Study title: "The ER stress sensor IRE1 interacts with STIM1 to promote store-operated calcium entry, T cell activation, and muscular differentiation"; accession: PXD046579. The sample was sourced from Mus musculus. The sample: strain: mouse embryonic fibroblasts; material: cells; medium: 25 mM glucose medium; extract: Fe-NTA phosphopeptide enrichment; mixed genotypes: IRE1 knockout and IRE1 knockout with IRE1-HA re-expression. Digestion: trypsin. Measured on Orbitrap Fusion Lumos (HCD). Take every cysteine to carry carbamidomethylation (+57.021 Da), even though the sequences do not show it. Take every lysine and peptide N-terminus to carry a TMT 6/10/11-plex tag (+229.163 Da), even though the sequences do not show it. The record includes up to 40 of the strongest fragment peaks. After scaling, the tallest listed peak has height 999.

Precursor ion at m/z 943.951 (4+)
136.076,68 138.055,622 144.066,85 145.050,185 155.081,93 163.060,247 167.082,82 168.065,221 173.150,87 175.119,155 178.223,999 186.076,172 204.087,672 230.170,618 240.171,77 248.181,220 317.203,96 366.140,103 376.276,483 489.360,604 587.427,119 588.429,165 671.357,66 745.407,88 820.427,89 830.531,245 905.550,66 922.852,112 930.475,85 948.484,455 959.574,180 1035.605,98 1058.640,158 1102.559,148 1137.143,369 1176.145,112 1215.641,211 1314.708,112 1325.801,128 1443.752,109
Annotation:
376.276	y1 +K
489.360	y2 +L
588.429	y3 +V
830.531	y6 +GGQ
959.574	y7 +E
1058.640	y8 +V
1325.801	y11 +PGI
745.407	b5
138.055	HexNAc fragment oxonium
144.066	HexNAc fragment oxonium
168.065	HexNAc-2H2O oxonium
186.076	HexNAc-H2O oxonium
204.087	HexNAc oxonium
366.140	HexHexNAc oxonium
1035.605	Y0²⁺
1137.143	Y1²⁺
155.081	int(PG)
230.170	tag ion
Leading candidate: AN(+1702.58)TTQPGIVEGGQVLK
Assignment confidence: 90%
Modified residues: an N-glycan of composition HexNAc2Hex8 on N2 | Intensity explained: 57% | Backbone bonds with an ion: 7 of 15 | Source protein: Integrin alpha-V (Itgav, P43406) | Organism: Mus musculus | Measured neutral mass: 3771.775 Da | Stretches of unproven order: A1-Q5, P6-I8, G11-Q13